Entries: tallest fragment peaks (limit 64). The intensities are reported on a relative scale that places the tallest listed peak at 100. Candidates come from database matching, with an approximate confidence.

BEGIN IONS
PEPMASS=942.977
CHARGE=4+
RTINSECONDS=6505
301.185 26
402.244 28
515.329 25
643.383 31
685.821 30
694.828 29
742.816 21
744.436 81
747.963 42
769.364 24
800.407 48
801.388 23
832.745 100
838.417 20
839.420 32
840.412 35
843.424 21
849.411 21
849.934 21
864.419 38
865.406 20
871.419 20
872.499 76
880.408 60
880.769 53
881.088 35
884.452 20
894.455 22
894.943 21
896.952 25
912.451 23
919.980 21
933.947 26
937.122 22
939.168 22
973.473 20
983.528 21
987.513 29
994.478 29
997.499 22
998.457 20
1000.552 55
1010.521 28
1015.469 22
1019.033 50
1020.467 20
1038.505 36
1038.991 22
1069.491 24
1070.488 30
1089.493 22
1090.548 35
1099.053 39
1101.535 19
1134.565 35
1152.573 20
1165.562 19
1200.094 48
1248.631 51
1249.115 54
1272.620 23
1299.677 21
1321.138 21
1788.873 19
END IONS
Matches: {"LQELSSKADEASELAC[Carbamidomethyl]PTPKEDGLAQQQTQLNLR": "90%"}
Modifications: carbamidomethylation on C16
Calculated mass: 3767.8636 Da
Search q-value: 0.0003
Taxon: Homo sapiens
Precursor neutral mass: 3767.879 Da
Ions assigned: 402.244 (y3+) | 515.329 (y4+) | 643.383 (y5+) | 685.821 (b13-H2O++) | 694.828 (b13++) | 744.436 (y6+) | 872.499 (y7+) | 881.088 (b25+++) | 919.980 (y16++) | 983.528 (y8-NH3+) | 1000.552 (y8+) | 1010.521 (y18-NH3++) | 1019.033 (y18++) | 1090.548 (y19-NH3++) | 1099.053 (y19++) | 1101.535 (b10+) | 1134.565 (y20++) | 1321.138 (b25++) | 1788.873 (b33-H2O++)

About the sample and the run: Species listed for the study: Homo sapiens and Mus musculus. The protease used was trypsin. The mass spectrometer was Q Exactive.